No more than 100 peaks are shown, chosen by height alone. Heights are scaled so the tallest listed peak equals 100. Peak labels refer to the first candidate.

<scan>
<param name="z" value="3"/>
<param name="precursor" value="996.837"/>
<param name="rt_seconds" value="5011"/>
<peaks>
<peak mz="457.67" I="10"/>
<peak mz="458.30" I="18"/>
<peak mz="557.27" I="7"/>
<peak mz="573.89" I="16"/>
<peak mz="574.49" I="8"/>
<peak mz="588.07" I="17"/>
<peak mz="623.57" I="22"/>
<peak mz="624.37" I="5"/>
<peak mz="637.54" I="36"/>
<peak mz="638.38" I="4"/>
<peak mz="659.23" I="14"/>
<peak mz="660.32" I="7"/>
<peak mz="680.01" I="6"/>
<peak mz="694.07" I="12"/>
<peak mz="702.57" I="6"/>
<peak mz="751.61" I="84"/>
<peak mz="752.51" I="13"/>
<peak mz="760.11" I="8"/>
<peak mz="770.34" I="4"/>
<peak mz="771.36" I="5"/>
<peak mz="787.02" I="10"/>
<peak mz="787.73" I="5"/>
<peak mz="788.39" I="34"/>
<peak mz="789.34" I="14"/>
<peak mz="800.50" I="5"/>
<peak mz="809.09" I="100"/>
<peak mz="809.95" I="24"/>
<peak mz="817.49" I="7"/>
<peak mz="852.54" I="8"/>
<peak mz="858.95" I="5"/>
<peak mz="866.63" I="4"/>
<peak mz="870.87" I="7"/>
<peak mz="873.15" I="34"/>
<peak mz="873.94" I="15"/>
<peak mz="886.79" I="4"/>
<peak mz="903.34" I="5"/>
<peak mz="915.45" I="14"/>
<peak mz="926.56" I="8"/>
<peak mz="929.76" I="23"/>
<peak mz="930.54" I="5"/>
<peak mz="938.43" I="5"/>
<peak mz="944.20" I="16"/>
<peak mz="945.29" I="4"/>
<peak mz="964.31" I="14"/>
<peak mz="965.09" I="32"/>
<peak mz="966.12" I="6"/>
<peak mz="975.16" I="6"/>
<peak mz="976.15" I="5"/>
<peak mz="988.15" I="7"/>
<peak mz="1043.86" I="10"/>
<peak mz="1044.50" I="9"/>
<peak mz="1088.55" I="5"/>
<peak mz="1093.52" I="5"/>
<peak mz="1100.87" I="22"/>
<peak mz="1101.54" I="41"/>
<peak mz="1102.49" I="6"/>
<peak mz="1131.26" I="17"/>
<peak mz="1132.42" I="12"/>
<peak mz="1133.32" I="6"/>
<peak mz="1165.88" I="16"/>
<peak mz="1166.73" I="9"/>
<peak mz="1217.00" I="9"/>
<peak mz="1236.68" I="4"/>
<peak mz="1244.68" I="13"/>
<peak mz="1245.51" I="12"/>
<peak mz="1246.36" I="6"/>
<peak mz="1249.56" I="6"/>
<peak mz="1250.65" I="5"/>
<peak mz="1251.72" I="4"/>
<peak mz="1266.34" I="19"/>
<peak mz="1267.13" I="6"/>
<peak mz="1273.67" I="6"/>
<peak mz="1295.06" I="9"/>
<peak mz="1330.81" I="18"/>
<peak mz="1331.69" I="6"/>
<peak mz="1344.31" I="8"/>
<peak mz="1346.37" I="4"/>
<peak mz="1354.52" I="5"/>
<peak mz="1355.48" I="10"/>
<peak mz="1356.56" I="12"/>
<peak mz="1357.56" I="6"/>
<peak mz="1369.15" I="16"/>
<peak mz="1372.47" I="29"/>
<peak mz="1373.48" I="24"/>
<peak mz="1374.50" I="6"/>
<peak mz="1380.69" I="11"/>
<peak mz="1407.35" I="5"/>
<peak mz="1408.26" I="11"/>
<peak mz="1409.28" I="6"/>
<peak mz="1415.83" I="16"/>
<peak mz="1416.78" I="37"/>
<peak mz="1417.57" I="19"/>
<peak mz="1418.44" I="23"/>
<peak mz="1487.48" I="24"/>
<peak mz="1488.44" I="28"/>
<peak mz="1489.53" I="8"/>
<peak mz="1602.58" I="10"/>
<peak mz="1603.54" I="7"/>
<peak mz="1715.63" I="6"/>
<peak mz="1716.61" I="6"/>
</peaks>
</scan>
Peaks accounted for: 659.23 y5 | 788.39 y6 | 903.34 y7 | 1131.26 y8 | 1372.47 y10 | 1487.48 y11 | 1602.58 y12 | 1715.63 y13 | 1217.00 y17++ | 1266.34 y18++ | 1330.81 y19++ | 458.30 b2 | 557.27 b3 | 457.67 b4++ | 588.07 b6++ | 1273.67 b7 | 637.54 b7++ | 694.07 b8++ | 751.61 b9++ | 809.09 b10++ | 873.15 b11++ | 929.76 b12++ | 1043.86 b13++ | 1101.54 b14++ | 1165.88 b15++ | 770.34 y6-H2O | 1354.52 y10-H2O | 1355.48 y10-NH3 | 660.32 y5 iso1 | 789.34 y6 iso1 | 1132.42 y8 iso1 | 1373.48 y10 iso1 | 1603.54 y12 iso1 | 1716.61 y13 iso1
Proposed peptide: [TMT6plex]-VEVK[TMT6plex]PYVLDDQLC[Nethylmaleimide]DEC[Nethylmaleimide]QGAR
Estimated probability: 0.99
Formula: C124[13C]8H208N30[15N]2O42S2; Calculated monoisotopic mass: 2987.4774 Da; Intensity explained: 51%; Bond coverage: 14 of 19; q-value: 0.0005; Taxon: Mus musculus; Residues whose order the peaks leave open: P5-Y6, C16-R20

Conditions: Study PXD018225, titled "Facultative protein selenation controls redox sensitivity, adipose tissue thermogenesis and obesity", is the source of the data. The sample is from Mus musculus. Proteins were digested with trypsin. Data were collected with CID fragmentation on LTQ Orbitrap Velos. Expect fragment mass errors of up to 0.5 m/z.